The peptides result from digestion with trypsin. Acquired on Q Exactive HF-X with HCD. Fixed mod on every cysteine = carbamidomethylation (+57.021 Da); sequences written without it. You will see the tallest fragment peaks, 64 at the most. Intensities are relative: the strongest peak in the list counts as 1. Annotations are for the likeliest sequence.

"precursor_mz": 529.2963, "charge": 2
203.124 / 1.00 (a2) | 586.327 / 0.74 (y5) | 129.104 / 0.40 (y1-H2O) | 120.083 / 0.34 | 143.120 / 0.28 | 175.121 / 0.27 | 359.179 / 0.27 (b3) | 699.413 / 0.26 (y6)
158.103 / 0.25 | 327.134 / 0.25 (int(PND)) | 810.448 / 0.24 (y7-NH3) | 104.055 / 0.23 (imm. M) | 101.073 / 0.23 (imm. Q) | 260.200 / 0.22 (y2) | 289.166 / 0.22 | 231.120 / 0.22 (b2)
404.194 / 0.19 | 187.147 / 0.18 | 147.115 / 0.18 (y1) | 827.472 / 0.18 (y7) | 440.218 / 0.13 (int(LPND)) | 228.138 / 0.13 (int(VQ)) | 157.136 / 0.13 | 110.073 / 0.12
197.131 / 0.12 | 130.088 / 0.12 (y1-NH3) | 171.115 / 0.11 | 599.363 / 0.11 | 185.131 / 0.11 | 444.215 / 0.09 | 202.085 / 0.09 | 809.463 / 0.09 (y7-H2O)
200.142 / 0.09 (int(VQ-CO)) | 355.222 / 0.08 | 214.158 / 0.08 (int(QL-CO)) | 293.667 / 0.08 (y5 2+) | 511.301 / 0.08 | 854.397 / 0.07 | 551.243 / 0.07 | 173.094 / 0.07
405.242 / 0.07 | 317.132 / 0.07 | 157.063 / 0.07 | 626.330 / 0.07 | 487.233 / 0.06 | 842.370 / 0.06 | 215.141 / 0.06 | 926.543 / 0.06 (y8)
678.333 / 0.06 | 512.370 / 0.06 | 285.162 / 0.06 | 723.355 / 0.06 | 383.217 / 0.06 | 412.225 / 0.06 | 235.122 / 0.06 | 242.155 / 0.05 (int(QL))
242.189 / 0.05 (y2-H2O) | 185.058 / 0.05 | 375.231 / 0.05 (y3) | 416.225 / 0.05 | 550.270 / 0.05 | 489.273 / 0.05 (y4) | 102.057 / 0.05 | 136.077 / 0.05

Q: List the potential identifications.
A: MVQLPNDLK - high, 99%

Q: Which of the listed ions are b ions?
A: b2 and b3.